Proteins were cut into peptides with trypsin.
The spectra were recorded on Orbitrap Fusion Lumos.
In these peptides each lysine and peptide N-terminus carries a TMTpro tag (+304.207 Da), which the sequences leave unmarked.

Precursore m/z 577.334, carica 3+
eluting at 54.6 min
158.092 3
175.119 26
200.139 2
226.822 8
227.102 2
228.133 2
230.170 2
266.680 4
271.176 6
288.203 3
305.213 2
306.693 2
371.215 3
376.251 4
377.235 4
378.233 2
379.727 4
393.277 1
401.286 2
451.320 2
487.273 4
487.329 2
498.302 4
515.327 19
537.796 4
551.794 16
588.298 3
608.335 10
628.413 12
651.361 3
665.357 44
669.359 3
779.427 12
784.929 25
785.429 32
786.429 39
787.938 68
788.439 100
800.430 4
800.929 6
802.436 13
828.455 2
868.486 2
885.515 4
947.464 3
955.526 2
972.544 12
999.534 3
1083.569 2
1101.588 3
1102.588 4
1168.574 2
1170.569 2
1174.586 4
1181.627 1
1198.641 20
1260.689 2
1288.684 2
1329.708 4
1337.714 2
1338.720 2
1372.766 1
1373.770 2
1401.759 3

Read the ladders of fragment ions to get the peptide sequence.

The precursor, m/z 577.334 with charge state 3+, has neutral mass 1728.980 Da.

y ladder from the C-terminus, baseline water + proton = 19.018:
y1 175.119: +156.101 = R
y2 288.203: +113.084 = L/I
y3 401.286: +113.083 = L/I
y4 515.327: +114.041 = N
y5 628.413: +113.086 = L/I
y7 885.515: +257.102 = a gap that could be A + W, or E + Q
y8 972.544: +87.029 = S
y9 1101.588: +129.044 = E
y10 1198.641: +97.053 = P
Last y ion to MH+: 531.35 = a gap that could be A + R, or L/I + N, or Q + V, after taking off the terminal +304.21

From a start of one proton (1.007), the b ions read from the N-terminal end:
b1 376.251: +375.244 = A with the terminal +304.21
b 1102.588: +726.337 = an open gap
b 1329.708: +227.120 = a gap that could be A + R, or L/I + N, or Q + V
Step from the final b ion to the whole peptide (MH+ - H2O): 382.27 = an open gap

From b 376.251, y 1198.641 and the neutral mass: 156.10 = R

These singly charged ions give only part of the sequence: ARPES[257.102 Da]LNLLR. Any L could be I.

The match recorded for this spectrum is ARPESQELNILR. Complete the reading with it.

- QE: calculated 257.101, observed 257.102
Total: 1728.981 Da calculated, 1728.980 Da from the precursor.

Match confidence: secure
Assigned peaks:
ion	m/z
y1 +R	175.119
y2 +L	288.203
y3 +I	401.286
y4 +N	515.327
y5 +L	628.413
y7 +QE	885.515
y8 +S	972.544
y9 +E	1101.588
y10 +P	1198.641
b1 +A	376.251
b2++ +R	266.680
b4++ +PE	379.727
b6++ +SQ	487.273
b7 +E	1102.588
b7++	551.794
b8++ +L	608.335
b9 +N	1329.708
b9++	665.357
y1-NH3	158.092
y2-NH3	271.176
y4-NH3	498.302
y7-NH3	868.486
y9-H2O	1083.569
y11-NH3	1337.714
y11-NH3++	669.359
b3-NH3++	306.693
b4-NH3++	371.215
b5-NH3	828.455
b6-H2O	955.526
intact tag	305.213
y11-NH3 iso1	1338.720